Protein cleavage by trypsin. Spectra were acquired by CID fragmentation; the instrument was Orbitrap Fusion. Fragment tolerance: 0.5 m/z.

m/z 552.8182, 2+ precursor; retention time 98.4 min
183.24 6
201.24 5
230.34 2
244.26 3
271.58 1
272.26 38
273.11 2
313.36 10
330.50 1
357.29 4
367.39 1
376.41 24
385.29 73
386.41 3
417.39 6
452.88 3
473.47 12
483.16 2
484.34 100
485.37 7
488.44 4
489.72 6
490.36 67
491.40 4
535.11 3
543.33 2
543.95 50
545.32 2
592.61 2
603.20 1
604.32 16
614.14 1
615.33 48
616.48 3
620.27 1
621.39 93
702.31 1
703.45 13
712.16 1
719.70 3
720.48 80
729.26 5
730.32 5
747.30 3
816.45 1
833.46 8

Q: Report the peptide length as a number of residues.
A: 8 residues.

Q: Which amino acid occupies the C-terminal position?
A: Lysine, i.e. K.

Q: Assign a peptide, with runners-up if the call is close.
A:
- (ac)-SAAIVMNK(tmt) (0.99)

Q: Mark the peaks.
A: 183.24 b2-H2O | 201.24 b2 | 244.26 a3 | 272.26 b3 | 357.29 a4 | 376.41 y1 | 385.29 b4 | 386.41 b4 isotope | 417.39 y5^2+ | 452.88 y6^2+ | 473.47 y2-NH3 | 484.34 b5 | 485.37 b5 isotope | 488.44 y7^2+ | 490.36 y2 | 491.40 y2 isotope | 543.95 parent-H2O^2+ | 604.32 y3-NH3 | 615.33 b6 | 616.48 b6 isotope | 621.39 y3 | 703.45 y4-NH3 | 720.48 y4 | 833.46 y5

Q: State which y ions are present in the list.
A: y1, y2, y3, y4, y5, y6 and y7.

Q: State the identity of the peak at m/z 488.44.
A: The annotation at m/z 488.44 is y7^2+, which stands for the last 7 residues (AAIVMNK), charge 2+.

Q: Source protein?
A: 40S ribosomal protein S3 (PAPYR_4798, A0ABQ8ULE9), residues 2 to 9.